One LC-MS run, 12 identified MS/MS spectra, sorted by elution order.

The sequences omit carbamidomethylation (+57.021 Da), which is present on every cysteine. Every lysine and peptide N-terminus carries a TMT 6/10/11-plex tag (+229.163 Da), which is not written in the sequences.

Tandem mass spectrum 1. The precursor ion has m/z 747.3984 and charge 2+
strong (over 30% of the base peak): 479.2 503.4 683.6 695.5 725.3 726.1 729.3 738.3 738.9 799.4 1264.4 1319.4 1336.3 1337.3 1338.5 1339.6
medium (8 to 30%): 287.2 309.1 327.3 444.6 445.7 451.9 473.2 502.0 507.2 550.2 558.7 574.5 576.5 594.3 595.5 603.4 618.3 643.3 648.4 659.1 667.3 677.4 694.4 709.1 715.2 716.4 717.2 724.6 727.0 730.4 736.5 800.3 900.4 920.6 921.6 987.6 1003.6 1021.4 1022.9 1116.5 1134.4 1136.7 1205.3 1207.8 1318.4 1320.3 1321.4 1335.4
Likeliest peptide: GGYSTPQTLANR
Est. probability: 99%
Intensity explained: 34%
Annotated peaks:
  287.2 b1
  473.2 y4
  479.2 a3
  507.2 b3
  574.5 y5
  594.3 b4
  595.5 b4 isotope
  667.3 a5
  695.5 b5
  738.3 parent-H2O++
  799.4 y7
  800.3 y7 isotope
  900.4 y8
  987.6 y9
  1021.4 b8
  1116.5 b9-H2O
  1134.4 b9
  1319.4 b11
  1320.3 b11 isotope

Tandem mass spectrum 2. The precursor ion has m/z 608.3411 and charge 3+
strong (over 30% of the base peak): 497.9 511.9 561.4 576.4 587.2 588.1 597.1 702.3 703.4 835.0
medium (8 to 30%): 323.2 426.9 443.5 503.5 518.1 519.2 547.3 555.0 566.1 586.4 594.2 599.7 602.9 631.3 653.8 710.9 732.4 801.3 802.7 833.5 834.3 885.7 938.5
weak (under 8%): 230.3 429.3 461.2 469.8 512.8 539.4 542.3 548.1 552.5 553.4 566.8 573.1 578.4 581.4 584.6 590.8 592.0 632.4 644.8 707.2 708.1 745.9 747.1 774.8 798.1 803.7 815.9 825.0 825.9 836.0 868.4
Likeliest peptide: ERELQHVALGGAGTR
Est. probability: 99%
Intensity explained: 47%
Annotated peaks:
  443.5 b5++
  461.2 y5
  469.8 y10++
  497.9 b12+++
  511.9 b6++
  518.1 y6
  519.2 y6 isotope
  561.4 b7++
  597.1 b8++
  631.3 y7
  632.4 y7 isotope
  653.8 b9++
  702.3 y8
  703.4 y8 isotope
  745.9 b12++
  801.3 y9
  825.0 b14++
  868.4 b5-NH3
  938.5 y10

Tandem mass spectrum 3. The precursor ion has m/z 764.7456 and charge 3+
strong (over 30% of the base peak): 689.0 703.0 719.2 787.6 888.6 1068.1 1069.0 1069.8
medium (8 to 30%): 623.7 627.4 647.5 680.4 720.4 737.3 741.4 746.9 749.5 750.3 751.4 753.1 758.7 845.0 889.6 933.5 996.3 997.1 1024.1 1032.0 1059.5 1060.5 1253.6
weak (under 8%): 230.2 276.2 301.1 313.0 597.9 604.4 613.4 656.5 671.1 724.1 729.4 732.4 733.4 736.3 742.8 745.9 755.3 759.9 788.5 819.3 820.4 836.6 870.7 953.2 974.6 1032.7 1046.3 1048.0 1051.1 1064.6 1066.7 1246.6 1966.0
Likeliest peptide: ASSEDTLNKPGSASSGVAR
Est. probability: 99%
Intensity explained: 51%
Taxon: Mus musculus
Annotated peaks:
  301.1 b1
  604.4 b4
  623.7 y11++
  647.5 y7
  680.4 y12++
  703.0 b9++
  719.2 b5
  720.4 b5 isotope
  737.3 y13++
  751.4 b10++
  758.7 parent-H2O+++
  787.6 y14++
  820.4 b6
  845.0 y15++
  888.6 y10
  889.6 y10 isotope
  933.5 b7
  953.2 y17++
  974.6 b16++
  996.3 y18++
  1024.1 b17++
  1059.5 b18++

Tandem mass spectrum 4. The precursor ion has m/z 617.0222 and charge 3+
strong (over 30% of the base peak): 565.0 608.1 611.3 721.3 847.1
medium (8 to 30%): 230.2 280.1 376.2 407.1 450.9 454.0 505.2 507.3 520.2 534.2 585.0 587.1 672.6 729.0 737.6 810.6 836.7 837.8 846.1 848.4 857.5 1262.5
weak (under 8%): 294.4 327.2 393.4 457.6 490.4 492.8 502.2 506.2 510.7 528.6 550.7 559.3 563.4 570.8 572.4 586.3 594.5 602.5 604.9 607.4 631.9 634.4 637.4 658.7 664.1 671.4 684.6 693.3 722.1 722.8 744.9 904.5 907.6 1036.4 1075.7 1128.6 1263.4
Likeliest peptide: KPESIDSEEK
Est. probability: 99%
Intensity explained: 48%
Annotated peaks:
  376.2 y1
  407.1 b3++
  450.9 b4++
  505.2 y2
  506.2 y2 isotope
  507.3 b5++
  559.3 a1
  565.0 b6++
  608.1 b7++
  611.3 parent-H2O+++
  631.9 y9++
  634.4 y3
  672.6 b8++
  721.3 y4
  737.6 b9++
  1036.4 y7
  1128.6 b6
  1262.5 y9
  1263.4 y9 isotope

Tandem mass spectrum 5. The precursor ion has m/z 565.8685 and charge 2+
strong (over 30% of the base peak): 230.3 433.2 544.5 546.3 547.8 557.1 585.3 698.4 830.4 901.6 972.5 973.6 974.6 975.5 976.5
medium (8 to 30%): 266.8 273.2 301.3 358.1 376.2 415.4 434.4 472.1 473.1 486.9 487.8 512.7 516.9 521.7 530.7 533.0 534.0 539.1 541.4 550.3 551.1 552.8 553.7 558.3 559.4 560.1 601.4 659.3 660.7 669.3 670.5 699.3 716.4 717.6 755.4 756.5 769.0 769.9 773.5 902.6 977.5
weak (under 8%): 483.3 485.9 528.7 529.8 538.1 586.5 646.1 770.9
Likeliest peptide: AGGGLIGK
Est. probability: 99%
Intensity explained: 33%
Taxon: Mus musculus
Annotated peaks:
  273.2 a1
  358.1 b2
  376.2 y1
  433.2 y2
  472.1 b4
  546.3 y3
  557.1 parent-H2O++
  585.3 b5
  586.5 b5 isotope
  659.3 y4
  698.4 b6
  699.3 b6 isotope
  716.4 y5
  755.4 b7
  773.5 y6
  830.4 y7

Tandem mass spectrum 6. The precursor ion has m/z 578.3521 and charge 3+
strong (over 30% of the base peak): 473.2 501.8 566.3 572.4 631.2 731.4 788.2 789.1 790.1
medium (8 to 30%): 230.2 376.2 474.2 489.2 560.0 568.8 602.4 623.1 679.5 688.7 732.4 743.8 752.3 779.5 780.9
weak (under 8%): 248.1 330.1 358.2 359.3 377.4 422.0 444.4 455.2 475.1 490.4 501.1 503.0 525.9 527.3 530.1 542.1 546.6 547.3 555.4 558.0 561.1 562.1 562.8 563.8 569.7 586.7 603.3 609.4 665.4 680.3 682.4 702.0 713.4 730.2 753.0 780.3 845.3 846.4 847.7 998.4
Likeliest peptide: QDGKDEIIK
Est. probability: 99%
Intensity explained: 53%
Annotated peaks:
  330.1 a1
  376.2 y1
  377.4 y1 isotope
  444.4 b4++
  455.2 b2-H2O
  473.2 b2
  474.2 b2 isotope
  489.2 y2
  501.8 b5++
  566.3 b6++
  572.4 parent-H2O+++
  602.4 y3
  603.3 y3 isotope
  623.1 b7++
  631.2 y7++
  679.5 b8++ or y8-H2O++
  688.7 y8++
  731.4 y4
  732.4 y4 isotope

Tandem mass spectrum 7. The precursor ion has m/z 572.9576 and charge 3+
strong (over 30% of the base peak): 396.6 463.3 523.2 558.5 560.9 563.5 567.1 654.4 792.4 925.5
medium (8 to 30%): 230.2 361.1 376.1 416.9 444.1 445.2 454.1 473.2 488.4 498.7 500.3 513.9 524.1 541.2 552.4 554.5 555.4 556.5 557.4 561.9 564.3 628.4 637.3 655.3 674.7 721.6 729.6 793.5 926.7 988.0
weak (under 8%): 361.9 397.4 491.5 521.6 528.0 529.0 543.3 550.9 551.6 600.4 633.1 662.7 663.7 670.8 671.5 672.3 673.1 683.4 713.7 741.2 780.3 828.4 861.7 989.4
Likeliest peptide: APCYAPSSPLPGDR
Est. probability: 99%
Intensity explained: 46%
Taxon: Mus musculus
Annotated peaks:
  444.1 y4
  463.3 y9++
  498.7 y10++
  523.2 b8-H2O++
  557.4 y5
  558.5 b3
  567.1 parent-H2O+++
  628.4 b10-H2O++
  637.3 b10++ or y6-NH3
  654.4 y6
  655.3 y6 isotope
  792.4 b5
  793.5 b5 isotope
  828.4 y8
  925.5 y9
  926.7 y9 isotope

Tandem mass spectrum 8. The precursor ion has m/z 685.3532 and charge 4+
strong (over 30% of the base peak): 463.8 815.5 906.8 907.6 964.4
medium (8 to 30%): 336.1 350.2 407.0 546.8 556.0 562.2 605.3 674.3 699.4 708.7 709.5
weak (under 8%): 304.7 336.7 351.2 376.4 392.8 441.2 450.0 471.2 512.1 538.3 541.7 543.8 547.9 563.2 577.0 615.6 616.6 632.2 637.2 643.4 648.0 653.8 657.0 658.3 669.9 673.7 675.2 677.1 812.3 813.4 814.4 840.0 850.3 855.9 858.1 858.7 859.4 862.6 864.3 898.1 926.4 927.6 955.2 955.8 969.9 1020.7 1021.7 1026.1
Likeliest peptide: TACHLNPSPDGEAYTLASRPPVR
Est. probability: 90%
Intensity explained: 47%
Annotated peaks:
  350.2 b4++
  407.0 b5++
  463.8 b6++
  546.8 b8-H2O++
  556.0 b8++
  562.2 b3
  563.2 b3 isotope
  605.3 y17+++
  699.4 b4
  708.7 y13++
  812.3 b5
  813.4 b5 isotope
  906.8 y17++
  926.4 b6
  927.6 b6 isotope
  964.4 y18++
  1020.7 y19++

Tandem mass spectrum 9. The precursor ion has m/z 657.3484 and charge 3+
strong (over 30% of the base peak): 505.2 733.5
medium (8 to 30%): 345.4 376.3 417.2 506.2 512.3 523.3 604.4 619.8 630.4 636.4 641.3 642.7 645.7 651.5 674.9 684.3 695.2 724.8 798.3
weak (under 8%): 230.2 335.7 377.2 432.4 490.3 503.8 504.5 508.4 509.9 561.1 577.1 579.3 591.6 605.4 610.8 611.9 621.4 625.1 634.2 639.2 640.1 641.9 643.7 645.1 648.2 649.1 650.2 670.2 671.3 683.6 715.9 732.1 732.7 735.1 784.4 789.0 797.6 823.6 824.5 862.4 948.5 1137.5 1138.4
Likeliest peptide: YLQVECDTQVEK
Est. probability: 99%
Intensity explained: 49%
Taxon: Mus musculus
Annotated peaks:
  376.3 y1
  377.2 y1 isotope
  417.2 y5++
  505.2 y2
  512.3 b6++
  604.4 y3
  605.4 y3 isotope
  619.8 b8++ or y8++
  634.2 b3
  651.5 parent-H2O+++
  674.9 b9-H2O++
  684.3 b9++
  733.5 b10++ or b4
  798.3 b11++
  862.4 b5
  948.5 y6
  1137.5 b7

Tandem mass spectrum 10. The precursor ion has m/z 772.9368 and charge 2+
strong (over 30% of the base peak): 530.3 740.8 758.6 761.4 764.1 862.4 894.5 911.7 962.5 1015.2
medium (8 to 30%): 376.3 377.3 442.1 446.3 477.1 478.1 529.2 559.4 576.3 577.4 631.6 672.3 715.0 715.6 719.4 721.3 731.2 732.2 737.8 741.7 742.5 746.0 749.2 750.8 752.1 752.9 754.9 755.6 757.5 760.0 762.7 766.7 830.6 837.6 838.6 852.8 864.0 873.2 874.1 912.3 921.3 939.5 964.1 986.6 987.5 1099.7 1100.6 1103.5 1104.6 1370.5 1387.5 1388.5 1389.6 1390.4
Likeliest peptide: SEILGTWSPAVR
Est. probability: 90%
Intensity explained: 18%
Taxon: Mus musculus
Annotated peaks:
  442.1 y4
  446.3 b2
  529.2 y5
  559.4 b3
  672.3 b4
  764.1 parent-H2O++
  830.6 b6
  986.6 y9
  987.5 y9 isotope
  1099.7 y10
  1100.6 y10 isotope
  1103.5 b8
  1104.6 b8 isotope

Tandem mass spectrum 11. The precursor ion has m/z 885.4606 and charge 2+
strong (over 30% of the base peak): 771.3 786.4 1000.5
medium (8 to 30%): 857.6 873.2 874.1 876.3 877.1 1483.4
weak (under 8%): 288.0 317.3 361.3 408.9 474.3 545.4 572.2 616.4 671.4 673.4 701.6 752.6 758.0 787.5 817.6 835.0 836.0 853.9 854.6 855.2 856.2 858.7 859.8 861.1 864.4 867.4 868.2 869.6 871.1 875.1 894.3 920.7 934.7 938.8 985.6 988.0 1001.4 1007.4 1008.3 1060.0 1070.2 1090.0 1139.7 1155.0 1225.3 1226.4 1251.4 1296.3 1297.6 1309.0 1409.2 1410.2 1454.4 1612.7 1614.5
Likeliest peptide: MLAAYDLMIQESR
Est. probability: 90%
Intensity explained: 7%
Taxon: Mus musculus
Annotated peaks:
  361.3 b1
  474.3 b2
  545.4 b3
  616.4 b4
  894.3 b6
  1007.4 b7

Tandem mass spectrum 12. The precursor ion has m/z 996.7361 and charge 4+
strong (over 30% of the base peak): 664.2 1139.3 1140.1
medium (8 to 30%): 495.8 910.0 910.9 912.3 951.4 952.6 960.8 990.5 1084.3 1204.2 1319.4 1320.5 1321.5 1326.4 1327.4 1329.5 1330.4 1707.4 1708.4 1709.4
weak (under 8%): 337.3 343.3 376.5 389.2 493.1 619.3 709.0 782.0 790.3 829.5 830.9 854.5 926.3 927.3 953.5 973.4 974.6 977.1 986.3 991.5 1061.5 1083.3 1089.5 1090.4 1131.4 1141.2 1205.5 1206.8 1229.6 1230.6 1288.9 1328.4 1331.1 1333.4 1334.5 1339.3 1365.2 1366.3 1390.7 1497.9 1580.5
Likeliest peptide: LPGSDNLYDDPYQPEMTPGPLQPPAAPPTSTSSSAR
Est. probability: 90%
Intensity explained: 58%
Taxon: Mus musculus
Annotated peaks:
  495.8 y10++
  664.2 y14++
  910.0 y19++
  926.3 b7
  951.4 y20-H2O++
  960.8 y20++
  990.5 y10
  991.5 y10 isotope
  1089.5 b8
  1090.4 y22++
  1139.3 y23++
  1204.2 b9
  1319.4 b10
  1320.5 b22-H2O++
  1326.4 y14
  1327.4 y14 isotope
  1329.5 b22++
  1390.7 y27++
  1707.4 b13
  1708.4 b13 isotope

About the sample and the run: The study's record names Homo sapiens and Mus musculus. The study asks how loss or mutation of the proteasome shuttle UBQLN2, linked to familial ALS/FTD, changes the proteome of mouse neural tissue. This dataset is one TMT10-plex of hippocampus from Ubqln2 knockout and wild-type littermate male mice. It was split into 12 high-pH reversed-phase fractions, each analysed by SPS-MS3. Sample details: material: hippocampus; tmt channels: Ubqln2 knockout and wild type littermates mixed; method: TMT10-plex SPS-MS3, Orbitrap Fusion; fraction: 2. For digestion, trypsin was used. Fragmented by CID. Expect fragment mass errors of up to 0.5 m/z.